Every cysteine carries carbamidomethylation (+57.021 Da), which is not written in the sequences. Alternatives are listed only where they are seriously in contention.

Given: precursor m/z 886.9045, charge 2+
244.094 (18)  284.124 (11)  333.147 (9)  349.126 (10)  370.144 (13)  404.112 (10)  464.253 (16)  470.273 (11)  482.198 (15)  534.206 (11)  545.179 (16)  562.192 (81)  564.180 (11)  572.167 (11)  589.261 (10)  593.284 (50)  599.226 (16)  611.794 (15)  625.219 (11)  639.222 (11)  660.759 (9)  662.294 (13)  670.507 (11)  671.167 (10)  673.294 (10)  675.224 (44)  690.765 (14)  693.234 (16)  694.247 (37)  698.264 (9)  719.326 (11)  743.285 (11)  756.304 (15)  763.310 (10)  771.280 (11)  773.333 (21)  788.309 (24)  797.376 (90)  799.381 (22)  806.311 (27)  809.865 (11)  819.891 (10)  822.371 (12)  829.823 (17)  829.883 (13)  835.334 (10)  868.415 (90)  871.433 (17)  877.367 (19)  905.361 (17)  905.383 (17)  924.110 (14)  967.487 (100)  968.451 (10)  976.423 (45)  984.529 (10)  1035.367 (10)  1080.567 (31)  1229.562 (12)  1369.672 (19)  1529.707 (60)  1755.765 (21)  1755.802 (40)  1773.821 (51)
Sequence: DQCGTMLVAGFETTSR (secure)
Modified residues: only the fixed ones | Precursor mass error: +4.2 ppm | Matched intensity: 51% | Bond coverage: 9 of 15 | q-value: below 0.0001 | Species: Caulobacter vibrioides | Residues whose order the peaks leave open: D1-Q2, G4-T5, G10-F11, T13-R16
Peaks accounted for: 244.094 -> b2 | 464.253 -> y4 | 562.192 -> b5 | 593.284 -> y5 | 675.224 -> b6-18 | 693.234 -> b6 | 788.309 -> b7-18 | 797.376 -> y7 | 806.311 -> b7 | 868.415 -> y8 | 905.383 -> b8 | 967.487 -> y9 | 976.423 -> b9 | 1080.567 -> y10 | 1369.672 -> y13 | 1529.707 -> y14

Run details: Species sampled: Caulobacter vibrioides NA1000. Recorded for this sample: strain: NA1000; medium: PYE. Digestion protease: trypsin. Instrument for these spectra: timsTOF Pro.